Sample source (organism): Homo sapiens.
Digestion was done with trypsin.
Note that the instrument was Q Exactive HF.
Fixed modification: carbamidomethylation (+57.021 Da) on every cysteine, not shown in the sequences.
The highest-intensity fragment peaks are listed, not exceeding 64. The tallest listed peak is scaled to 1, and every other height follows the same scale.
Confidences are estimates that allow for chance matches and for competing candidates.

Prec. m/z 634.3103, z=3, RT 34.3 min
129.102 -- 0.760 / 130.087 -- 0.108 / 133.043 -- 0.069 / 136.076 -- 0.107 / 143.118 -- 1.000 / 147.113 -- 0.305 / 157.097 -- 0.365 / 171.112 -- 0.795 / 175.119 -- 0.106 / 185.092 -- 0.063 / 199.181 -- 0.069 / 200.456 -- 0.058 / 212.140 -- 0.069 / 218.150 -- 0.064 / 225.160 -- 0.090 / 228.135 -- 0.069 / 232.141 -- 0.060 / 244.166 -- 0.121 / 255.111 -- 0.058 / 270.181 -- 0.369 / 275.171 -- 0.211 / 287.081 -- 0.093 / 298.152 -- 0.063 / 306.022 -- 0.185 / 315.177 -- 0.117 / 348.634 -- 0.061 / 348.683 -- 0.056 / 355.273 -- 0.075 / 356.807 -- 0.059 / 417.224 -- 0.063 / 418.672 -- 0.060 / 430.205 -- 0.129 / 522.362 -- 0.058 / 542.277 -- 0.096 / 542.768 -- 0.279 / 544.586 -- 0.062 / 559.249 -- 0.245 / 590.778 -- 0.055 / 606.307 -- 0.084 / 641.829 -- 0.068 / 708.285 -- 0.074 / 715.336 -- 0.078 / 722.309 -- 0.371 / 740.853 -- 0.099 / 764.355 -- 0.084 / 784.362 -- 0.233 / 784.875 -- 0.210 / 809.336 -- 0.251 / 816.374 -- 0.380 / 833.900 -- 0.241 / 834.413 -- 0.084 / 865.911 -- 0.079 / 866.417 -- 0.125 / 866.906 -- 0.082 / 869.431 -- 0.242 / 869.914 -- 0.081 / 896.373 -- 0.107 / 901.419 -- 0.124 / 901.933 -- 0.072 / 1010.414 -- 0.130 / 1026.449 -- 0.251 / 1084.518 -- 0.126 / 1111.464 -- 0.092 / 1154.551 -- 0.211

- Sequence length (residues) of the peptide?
  Number of residues: 17.

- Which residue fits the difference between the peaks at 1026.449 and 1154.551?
  Gap 128.102: lysine (K), residue mass 128.095.

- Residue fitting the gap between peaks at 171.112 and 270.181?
  Spacing 99.069 -> valine (V), residue mass 99.068.

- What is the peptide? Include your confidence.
  * VAVSDM(+15.99)KKDFESCLGAK (confidence 0.99)

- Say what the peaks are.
  147.113 y(1), 218.150 y(2), 275.171 y(3), 764.355 y(7), 1026.449 y(9), 1154.551 y(10), 641.829 y(11)^2, 816.374 y(14)^2, 544.586 y(14)^3, 865.911 y(15)^2, 901.419 y(16)^2, 171.112 b(2), 270.181 b(3), 129.102 y(1)-18, 130.087 y(1)-17, 869.431 y(16)-64^2, 143.118 a(2), 133.043 imm. C(cam), 866.417 y(15)^2 isotope